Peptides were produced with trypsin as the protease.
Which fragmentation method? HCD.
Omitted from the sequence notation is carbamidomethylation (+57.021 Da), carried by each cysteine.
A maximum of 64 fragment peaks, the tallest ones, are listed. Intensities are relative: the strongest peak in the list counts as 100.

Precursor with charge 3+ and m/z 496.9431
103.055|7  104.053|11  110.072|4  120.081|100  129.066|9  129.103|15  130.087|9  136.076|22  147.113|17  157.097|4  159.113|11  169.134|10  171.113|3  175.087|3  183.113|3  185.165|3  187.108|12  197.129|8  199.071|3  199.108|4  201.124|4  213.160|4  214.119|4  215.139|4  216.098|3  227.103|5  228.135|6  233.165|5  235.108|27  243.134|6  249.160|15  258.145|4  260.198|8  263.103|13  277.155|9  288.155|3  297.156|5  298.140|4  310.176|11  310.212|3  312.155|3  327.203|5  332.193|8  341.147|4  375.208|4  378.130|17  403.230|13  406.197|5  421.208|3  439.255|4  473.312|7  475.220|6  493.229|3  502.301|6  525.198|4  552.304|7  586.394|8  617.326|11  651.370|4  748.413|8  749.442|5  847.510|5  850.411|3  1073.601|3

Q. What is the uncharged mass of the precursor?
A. 1487.807 Da, from (m/z − 1.00728) × 3.

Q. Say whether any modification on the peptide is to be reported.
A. No, there is none to report.

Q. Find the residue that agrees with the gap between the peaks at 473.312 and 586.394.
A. The difference is 113.082, which corresponds to leucine or isoleucine (L/I), residue mass 113.084.

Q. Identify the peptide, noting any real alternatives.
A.
#1 GASVTPENFLNVLK, high, 99%

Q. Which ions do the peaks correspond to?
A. 147.113 y1 +K, 260.198 y2 +L, 473.312 y4 +NV, 586.394 y5 +L, 847.510 y7 +NF, 1073.601 y9 +PE, 129.066 b2 +GA, 216.098 b3 +S, 129.103 y1-H2O, 130.087 y1-NH3, 297.156 b4-H2O, 258.145 internal-ASV, 288.155 internal-SVT, 327.203 internal-LNV, 341.147 internal-PEN, 120.081 immonium F

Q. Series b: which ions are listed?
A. b2 and b3.

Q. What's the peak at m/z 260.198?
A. Ion y2 is the peak at m/z 260.198: the last 2 residues (LK), charge 1+.